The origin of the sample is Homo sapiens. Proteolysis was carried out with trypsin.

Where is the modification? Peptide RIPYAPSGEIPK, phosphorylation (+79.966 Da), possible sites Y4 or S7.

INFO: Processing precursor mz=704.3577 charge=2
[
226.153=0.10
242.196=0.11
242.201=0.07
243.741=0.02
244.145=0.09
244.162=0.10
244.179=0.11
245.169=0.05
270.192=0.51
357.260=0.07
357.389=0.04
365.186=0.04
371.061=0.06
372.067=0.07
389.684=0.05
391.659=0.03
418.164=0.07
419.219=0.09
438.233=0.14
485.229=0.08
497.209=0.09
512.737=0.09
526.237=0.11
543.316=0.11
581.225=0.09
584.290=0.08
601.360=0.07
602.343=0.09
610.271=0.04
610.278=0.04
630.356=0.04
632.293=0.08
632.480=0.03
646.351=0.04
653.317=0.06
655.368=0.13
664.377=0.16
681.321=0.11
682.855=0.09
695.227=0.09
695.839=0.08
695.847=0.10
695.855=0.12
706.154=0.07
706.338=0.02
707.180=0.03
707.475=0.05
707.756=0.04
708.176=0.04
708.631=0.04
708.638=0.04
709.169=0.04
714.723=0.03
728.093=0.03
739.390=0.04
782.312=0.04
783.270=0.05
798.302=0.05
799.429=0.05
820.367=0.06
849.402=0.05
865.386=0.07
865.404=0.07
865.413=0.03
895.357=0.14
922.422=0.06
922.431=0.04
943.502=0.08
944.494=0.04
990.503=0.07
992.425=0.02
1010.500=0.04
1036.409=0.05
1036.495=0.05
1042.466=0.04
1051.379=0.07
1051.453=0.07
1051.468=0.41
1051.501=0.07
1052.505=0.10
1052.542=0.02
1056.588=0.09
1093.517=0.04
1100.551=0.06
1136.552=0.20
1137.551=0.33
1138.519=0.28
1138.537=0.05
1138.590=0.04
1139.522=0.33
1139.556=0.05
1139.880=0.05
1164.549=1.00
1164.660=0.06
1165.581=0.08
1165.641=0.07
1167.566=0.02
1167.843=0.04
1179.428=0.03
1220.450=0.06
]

The peptide is RIPY(ph)APSGEIPK; the site is Y4. The signal assigned to b6++ at 389.684, y6 at 630.356 and b5 at 681.321 is compatible with Y4 and not with S7.

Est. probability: 99%
Assignments: 244.162 (y2) | 543.316 (y5) | 630.356 (y6) | 1138.519 (y10) | 270.192 (b2) | 610.278 (b4) | 681.321 (b5) | 389.684 (b6++) | 865.404 (b7) | 922.422 (b8) | 1051.468 (b9) | 526.237 (b9++) | 1164.549 (b10) | 242.196 (a2) | 653.317 (a5) | 1136.552 (a10) | 655.368 (prec-H3PO4++) | 695.839 (prec-NH3++) | 1139.522 (y10 M+1)